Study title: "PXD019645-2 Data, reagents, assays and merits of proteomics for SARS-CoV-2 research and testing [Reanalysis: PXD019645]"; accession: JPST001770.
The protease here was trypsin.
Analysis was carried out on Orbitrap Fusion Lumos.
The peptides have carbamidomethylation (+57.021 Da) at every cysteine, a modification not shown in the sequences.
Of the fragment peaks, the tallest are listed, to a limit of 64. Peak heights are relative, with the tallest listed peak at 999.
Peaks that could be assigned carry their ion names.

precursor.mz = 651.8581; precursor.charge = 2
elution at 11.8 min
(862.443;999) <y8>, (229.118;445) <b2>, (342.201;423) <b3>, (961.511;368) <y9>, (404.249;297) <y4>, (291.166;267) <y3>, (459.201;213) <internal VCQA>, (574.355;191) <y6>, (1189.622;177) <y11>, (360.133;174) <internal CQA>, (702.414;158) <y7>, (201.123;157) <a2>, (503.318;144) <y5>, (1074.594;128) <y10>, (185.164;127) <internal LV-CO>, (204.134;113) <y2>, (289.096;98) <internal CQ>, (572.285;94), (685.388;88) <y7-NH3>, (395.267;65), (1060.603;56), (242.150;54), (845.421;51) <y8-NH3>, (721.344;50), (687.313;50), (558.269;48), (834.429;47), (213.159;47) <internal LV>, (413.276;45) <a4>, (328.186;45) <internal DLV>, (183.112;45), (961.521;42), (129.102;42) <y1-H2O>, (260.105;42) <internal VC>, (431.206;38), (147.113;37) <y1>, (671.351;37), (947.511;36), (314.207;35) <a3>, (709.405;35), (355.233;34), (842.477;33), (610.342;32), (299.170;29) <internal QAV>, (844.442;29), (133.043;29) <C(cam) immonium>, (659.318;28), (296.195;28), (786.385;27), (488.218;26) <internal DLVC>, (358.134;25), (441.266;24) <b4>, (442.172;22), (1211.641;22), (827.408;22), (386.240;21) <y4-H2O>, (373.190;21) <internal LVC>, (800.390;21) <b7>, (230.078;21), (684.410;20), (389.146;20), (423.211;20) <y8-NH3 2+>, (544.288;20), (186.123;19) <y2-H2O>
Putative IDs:
- IDLVCQAVLSGK (prob. 0.99)
PTMs: only the fixed ones; Chemical formula: C56H99N15O18S; Theoretical neutral mass: 1301.7013 Da; Explained intensity: 83%; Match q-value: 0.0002; Measured neutral mass: 1301.702 Da; Stretches of unproven order: none